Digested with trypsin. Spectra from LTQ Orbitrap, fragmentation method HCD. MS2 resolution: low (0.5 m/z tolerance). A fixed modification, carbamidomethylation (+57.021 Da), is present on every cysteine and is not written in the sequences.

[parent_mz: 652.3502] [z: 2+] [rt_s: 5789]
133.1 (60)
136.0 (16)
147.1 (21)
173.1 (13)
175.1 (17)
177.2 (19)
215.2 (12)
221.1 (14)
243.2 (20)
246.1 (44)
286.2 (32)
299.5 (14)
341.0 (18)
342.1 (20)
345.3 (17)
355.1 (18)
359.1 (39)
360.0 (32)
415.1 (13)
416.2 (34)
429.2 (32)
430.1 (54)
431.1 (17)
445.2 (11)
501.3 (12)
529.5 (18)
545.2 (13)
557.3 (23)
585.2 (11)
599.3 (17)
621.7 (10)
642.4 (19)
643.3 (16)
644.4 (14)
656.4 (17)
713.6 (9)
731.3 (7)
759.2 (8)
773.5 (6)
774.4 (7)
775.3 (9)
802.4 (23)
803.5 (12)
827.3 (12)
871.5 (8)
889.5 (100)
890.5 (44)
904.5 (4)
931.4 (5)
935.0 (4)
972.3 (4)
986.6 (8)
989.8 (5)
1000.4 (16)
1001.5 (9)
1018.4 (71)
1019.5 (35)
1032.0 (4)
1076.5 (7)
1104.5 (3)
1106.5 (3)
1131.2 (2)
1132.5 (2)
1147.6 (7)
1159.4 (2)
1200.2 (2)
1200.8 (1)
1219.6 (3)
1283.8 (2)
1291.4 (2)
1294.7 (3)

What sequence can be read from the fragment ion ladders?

Precursor (2+) at m/z 652.3502: neutral mass 1302.686 Da.

Start at 19.018 (water plus a proton) and follow the y series from the C-terminus:
y1 147.1: +128.1 = K/Q
y2 246.1: +99.0 = V
y3 345.3: +99.2 = V
y4 416.2: +70.9 = A
y5 529.5: +113.3 = L/I
y6 642.4: +112.9 = L/I
y7 802.4: +160.0 = C(+57.02)
y8 889.5: +87.1 = S
y9 1018.4: +128.9 = E
From the last y ion up to MH+: 285.3 = possibly E + R, or V + W

The b-ion series, read from the N-terminus, with a start of 1.007 (one proton):
b2 173.1: +172.1 = possibly A + T, or D + G
b3 286.2: +113.1 = L/I
b4 415.1: +128.9 = E
b? 775.3: +360.2 = a gap that this step does not resolve

Result: [172.1]LESCLLAVV(K/Q), incomplete where a mass is shown. Each L may be isoleucine.

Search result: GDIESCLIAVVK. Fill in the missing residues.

172.1: GD, 172.048 by calculation
Its calculated mass is 1302.685 Da, and the precursor gives 1302.686.

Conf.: very strong, 99%
Peak annotations: 147.1 [y(1)], 173.1 [b(2)], 246.1 [y(2)], 286.2 [b(3)], 345.3 [y(3)], 415.1 [b(4)], 416.2 [y(4)], 445.2 [y(8) 2+], 529.5 [y(5)], 642.4 [y(6)], 775.3 [b(7)], 802.4 [y(7)], 803.5 [y(7) iso1], 871.5 [y(8)-H2O], 889.5 [y(8)], 890.5 [y(8) iso1], 931.4 [a(9)], 1000.4 [y(9)-H2O], 1001.5 [y(9)-H2O iso1], 1018.4 [y(9)], 1019.5 [y(9) iso1]